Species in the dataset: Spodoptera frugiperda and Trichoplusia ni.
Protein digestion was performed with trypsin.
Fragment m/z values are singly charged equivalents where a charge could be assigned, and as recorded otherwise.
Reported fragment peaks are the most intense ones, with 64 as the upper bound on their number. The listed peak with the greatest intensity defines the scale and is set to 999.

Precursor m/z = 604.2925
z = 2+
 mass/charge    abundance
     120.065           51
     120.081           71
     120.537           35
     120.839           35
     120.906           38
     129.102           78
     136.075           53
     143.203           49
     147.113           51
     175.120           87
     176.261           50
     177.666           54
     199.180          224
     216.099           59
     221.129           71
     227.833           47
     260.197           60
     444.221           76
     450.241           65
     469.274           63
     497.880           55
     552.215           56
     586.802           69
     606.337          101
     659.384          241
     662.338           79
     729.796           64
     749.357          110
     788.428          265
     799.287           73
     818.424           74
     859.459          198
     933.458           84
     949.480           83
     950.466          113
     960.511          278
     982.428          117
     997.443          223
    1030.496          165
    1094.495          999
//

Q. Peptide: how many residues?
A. 10 amino acid residues.

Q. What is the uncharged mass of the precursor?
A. 1206.570 Da, from (m/z − 1.00728) × 2.

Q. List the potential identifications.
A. LPDEM(ox)GVQFR, 99%

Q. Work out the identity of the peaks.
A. y9 (1094.50), y8 (997.44), y9-CH4SO (1030.50), y5 (606.34), y1 (175.12), immonium F (120.08)

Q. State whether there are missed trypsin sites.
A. None present.

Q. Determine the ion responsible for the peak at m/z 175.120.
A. The peak at m/z 175.120 is y1: the last residue (R), charge 1+.

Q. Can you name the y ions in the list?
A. y1, y5, y8 and y9.